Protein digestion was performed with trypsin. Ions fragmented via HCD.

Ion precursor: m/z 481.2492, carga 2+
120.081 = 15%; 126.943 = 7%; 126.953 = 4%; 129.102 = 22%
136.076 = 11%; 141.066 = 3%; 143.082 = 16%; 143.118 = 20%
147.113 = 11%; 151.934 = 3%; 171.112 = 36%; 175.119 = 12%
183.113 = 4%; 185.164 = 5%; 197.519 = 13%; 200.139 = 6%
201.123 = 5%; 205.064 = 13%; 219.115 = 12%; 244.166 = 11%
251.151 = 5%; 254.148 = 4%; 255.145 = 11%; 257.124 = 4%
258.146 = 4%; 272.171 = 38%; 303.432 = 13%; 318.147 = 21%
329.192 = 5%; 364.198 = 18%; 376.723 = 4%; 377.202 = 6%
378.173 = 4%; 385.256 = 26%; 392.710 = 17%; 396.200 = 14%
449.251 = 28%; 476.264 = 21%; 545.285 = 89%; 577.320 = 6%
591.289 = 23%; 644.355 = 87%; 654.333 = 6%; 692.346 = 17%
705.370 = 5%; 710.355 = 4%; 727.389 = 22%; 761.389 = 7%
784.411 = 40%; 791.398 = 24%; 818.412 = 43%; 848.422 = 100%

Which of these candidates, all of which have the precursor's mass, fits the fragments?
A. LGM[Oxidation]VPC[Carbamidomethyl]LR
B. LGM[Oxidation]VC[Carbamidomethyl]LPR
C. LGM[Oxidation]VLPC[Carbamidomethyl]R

LGM[Oxidation]VC[Carbamidomethyl]LPR, candidate B. b and y ions matched in the spectrum: 8 for A, 10 for B and 8 for C.

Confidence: highly likely, 90%
Ion assignments:
a2	143.118
b2	171.112
y1	175.119
GM[Oxidation] internal	205.064
b3-CH4SO	254.148
y2-NH3	255.145
y2	272.171
b3	318.147
y6-CH4SO++	364.198
y3	385.256
y6++	396.200
p-CH4SO++	449.251
y4	545.285
y5	644.355
y6-CH4SO	727.389
y7-CH4SO	784.411
y6	791.398
y7	848.422